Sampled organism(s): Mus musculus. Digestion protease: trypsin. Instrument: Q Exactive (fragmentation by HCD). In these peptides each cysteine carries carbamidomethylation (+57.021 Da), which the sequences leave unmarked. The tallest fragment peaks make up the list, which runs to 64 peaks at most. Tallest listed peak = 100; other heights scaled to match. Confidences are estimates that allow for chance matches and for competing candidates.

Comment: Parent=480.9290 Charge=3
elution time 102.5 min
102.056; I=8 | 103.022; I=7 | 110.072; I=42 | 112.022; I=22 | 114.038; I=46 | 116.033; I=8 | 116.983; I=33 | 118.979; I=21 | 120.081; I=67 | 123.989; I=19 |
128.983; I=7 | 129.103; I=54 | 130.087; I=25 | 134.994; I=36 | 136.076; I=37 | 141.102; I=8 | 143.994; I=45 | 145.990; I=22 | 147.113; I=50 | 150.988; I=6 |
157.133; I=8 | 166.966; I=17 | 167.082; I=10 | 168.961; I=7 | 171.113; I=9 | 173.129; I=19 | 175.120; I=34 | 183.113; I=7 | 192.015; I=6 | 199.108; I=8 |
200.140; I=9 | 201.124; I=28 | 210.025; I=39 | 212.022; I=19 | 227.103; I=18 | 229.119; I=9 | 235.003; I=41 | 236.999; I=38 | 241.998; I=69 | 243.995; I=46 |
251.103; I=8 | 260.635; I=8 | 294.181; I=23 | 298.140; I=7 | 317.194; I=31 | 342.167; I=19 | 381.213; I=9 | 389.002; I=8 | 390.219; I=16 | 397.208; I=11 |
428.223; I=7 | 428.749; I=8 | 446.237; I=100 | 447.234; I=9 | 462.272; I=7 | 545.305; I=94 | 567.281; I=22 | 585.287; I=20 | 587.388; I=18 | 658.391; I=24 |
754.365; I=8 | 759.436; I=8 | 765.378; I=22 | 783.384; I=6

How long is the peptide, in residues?
14 residues long.

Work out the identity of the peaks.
[(175.120, "y1"), (317.194, "y3"), (446.237, "y4"), (545.305, "y5"), (658.391, "y6"), (759.436, "y7"), (428.749, "y8²⁺"), (298.140, "b3"), (397.208, "b4"), (585.287, "b6"), (783.384, "b8"), (428.223, "y4-H2O"), (567.281, "b6-H2O"), (765.378, "b8-H2O"), (141.102, "a2"), (102.056, "imm E")]

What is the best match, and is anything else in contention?
1) APQ(deam)VSTPTLVEAAR (95%)